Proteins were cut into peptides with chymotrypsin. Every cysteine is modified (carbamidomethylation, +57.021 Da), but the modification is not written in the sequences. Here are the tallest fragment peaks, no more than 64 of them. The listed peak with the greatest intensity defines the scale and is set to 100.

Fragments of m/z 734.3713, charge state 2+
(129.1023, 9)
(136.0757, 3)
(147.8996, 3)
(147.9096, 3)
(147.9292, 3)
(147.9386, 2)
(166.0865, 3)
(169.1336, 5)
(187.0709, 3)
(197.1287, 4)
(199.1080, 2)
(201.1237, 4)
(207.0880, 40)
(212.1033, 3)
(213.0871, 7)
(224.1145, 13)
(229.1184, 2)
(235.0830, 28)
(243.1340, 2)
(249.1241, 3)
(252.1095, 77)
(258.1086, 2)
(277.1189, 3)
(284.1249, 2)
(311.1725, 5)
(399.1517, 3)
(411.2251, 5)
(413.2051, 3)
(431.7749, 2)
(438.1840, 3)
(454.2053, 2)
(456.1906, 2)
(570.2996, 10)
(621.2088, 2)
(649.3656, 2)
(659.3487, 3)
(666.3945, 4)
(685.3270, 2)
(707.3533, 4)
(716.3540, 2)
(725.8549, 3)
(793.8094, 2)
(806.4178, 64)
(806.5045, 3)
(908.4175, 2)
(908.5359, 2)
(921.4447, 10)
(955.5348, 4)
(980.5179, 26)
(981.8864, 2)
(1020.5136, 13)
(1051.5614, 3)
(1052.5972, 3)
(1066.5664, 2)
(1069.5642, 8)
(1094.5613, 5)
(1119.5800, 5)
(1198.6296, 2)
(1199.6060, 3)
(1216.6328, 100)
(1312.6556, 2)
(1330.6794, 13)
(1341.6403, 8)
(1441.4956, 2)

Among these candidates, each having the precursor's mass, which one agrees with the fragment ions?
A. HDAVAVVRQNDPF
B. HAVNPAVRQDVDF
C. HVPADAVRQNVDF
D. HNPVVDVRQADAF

Answer: D

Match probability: 99%
Annotated peaks: y1 = 166.0865; internal-PV-CO = 169.1336; internal-AD = 187.0709; internal-PV = 197.1287; internal-NP = 212.1033; a2 = 224.1145; b2-NH3 = 235.0830; b2 = 252.1095; internal-ADA = 258.1086; internal-NPV = 311.1725; internal-PVVD = 411.2251; internal-PVVDVR = 666.3945; y6 = 707.3533; precursor-NH3²⁺ = 725.8549; y7 = 806.4178; y8 = 921.4447; y9 = 1020.5136; y10 = 1119.5800; y11-H2O = 1198.6296; y11-NH3 = 1199.6060; y11 = 1216.6328; y12-H2O = 1312.6556; y12 = 1330.6794